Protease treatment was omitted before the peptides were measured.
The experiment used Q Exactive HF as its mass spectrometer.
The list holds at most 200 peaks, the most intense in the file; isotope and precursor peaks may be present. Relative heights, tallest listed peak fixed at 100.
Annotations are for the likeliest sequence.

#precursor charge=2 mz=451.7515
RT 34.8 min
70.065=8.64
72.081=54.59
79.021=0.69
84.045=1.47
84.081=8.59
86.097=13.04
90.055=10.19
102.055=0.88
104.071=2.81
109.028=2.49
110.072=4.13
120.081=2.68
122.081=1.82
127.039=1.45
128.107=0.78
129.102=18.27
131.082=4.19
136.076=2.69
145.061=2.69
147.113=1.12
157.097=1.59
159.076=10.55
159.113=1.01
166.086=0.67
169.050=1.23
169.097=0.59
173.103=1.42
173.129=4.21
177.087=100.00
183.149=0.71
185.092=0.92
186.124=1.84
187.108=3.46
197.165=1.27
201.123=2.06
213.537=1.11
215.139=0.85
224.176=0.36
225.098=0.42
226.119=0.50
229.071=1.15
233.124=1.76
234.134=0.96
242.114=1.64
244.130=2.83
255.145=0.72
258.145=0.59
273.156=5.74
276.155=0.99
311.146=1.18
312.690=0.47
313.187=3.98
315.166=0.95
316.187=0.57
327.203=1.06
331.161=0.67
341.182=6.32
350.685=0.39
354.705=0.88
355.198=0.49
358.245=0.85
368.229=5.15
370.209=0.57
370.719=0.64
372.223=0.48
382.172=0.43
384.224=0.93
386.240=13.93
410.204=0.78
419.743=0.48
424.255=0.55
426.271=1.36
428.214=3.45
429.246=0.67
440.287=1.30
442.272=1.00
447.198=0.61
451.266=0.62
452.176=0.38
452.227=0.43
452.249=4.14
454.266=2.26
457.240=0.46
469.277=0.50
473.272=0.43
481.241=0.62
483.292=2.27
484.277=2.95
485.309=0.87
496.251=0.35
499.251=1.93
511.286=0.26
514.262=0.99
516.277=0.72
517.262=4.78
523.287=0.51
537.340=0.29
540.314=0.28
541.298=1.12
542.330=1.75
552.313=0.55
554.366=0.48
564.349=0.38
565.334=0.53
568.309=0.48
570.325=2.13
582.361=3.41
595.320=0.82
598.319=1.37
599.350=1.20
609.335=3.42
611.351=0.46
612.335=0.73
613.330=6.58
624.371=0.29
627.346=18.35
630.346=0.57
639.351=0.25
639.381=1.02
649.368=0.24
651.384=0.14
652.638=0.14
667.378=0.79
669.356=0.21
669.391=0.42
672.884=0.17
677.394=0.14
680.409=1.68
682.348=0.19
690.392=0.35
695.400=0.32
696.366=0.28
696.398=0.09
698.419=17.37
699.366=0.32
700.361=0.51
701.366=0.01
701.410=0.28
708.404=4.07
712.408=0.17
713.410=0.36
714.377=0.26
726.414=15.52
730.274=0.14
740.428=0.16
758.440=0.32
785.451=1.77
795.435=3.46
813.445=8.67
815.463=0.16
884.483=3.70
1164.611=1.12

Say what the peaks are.
90.06 [y1 +A], 177.09 [y2 +S], 276.16 [y3 +V], 517.26 [y6 +PSG], 630.35 [y7 +L], 758.44 [y8 +K], 815.46 [y9 +G], 145.06 [b2 +SG], 273.16 [b3 +K], 386.24 [b4 +L], 483.29 [b5 +P], 570.33 [b6 +S], 627.35 [b7 +G], 726.41 [b8 +V], 813.45 [b9 +S], 159.08 [y2-H2O], 258.15 [y3-H2O], 315.17 [y4-H2O], 499.25 [y6-H2O], 612.34 [y7-H2O], 740.43 [y8-H2O], 370.72 [y8-H2O^2+], 255.15 [b3-H2O], 368.23 [b4-H2O], 552.31 [b6-H2O], 609.34 [b7-H2O], 708.40 [b8-H2O], 354.71 [b8-H2O^2+], 355.20 [b8-NH3^2+], 795.44 [b9-H2O], 358.25 [a4], 542.33 [a6], 599.35 [a7], 698.42 [a8], 785.45 [a9], 129.10 [internal GV-CO], 157.10 [internal GV], 159.11 [internal VS-CO], 169.10 [internal VS-H2O], 185.09 [internal PS], 186.12 [internal GK], 187.11 [internal VS], 226.12 [internal SGV-H2O], 242.11 [internal PSG], 244.13 [internal SGV], 331.16 [internal SGVS], 341.18 [internal PSGV], 426.27 [internal KLPS], 428.21 [internal PSGVS], 70.07 [immonium P], 72.08 [immonium V], 84.08 [immonium K-NH3], 86.10 [immonium L/I]

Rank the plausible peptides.
SGKLPSGVSA
Conf.: 99%

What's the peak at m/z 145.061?
The annotation at m/z 145.061 is b2, which stands for the first 2 residues (SG), charge 1+.